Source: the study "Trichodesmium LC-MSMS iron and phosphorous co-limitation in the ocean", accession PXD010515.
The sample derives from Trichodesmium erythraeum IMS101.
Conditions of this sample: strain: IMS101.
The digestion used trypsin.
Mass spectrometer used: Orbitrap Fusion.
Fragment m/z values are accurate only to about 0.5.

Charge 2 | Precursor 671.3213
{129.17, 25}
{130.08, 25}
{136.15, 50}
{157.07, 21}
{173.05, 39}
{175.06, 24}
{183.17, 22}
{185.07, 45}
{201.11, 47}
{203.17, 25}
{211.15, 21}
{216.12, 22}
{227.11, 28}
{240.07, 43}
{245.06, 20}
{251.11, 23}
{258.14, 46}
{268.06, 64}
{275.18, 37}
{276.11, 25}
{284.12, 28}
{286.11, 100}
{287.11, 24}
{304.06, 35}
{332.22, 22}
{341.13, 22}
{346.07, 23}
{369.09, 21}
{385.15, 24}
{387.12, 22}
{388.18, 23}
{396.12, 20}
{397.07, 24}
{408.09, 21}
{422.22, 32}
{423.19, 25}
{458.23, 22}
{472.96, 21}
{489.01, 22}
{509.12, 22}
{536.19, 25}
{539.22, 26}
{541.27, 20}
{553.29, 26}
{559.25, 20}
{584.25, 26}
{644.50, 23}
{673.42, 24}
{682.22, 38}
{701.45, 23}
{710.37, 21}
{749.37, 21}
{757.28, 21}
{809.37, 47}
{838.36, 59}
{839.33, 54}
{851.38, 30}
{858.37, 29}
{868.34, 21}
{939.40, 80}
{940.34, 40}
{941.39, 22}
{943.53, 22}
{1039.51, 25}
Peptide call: VMGHEGAGWLER
Est. probability: 0.90
Also possible: none
Mods: none
Calculated monoisotopic mass: 1340.6296 Da
Intensity explained: 10%
Cleavages seen: 3 of 11
From protein: Methyltransferase type 11 (Tery_2150, Q113E0)
Organism: Trichodesmium erythraeum
Fragment matches: {"y1 +R": 175.06, "y2 +E": 304.06, "b7": 682.22, "y1-18": 157.07, "b5-18": 536.19, "a2": 203.17, "a4": 397.07}